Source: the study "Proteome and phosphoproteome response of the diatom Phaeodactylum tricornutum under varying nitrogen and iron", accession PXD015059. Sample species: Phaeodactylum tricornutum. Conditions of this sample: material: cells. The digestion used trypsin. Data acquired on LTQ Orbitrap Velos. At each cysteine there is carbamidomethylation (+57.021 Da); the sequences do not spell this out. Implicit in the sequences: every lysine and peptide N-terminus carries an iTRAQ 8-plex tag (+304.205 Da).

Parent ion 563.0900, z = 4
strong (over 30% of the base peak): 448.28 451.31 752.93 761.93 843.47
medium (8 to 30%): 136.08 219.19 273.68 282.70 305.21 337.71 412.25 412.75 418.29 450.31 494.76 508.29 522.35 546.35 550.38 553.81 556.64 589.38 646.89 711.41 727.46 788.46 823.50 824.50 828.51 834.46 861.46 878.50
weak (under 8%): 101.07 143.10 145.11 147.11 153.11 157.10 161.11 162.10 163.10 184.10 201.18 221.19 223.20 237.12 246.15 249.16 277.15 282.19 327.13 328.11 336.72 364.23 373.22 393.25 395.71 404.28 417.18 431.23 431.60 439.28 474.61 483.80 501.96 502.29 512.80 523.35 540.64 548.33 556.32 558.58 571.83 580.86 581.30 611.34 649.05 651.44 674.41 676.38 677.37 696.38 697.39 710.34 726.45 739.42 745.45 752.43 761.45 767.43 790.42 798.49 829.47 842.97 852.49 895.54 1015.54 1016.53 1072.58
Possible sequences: {"LQQAKDETYLK": "99%"}
Formula: C80[13C]21H169N24[15N]3O29; Calculated mass: 2248.3195 Da; Error: +5.1 ppm; Bond coverage: 10 of 10; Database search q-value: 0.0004; Organism: Phaeodactylum tricornutum; Residues whose order the peaks leave open: none
Ions assigned: imm Q 101.07; imm Y 136.08; internal YL-CO 249.16; internal YL 277.15; y2(2+) 282.70; intact tag 305.21; y3(2+) 364.23; b1 418.29; y1 451.31; b2 546.35; internal KD 548.33; p-H2O(4+) 558.58; b5-NH3(2+) 580.86; b5(2+) 589.38; b6(2+) 646.89; b3 674.41; internal KDE 677.37; b7(2+) 711.41; y3 727.46; b4 745.45; b8(2+) 761.93; y8(2+) 788.46; y4 828.51; b9-H2O(2+) 834.46; b9(2+) 843.47; y9(2+) 852.49; y6 1072.58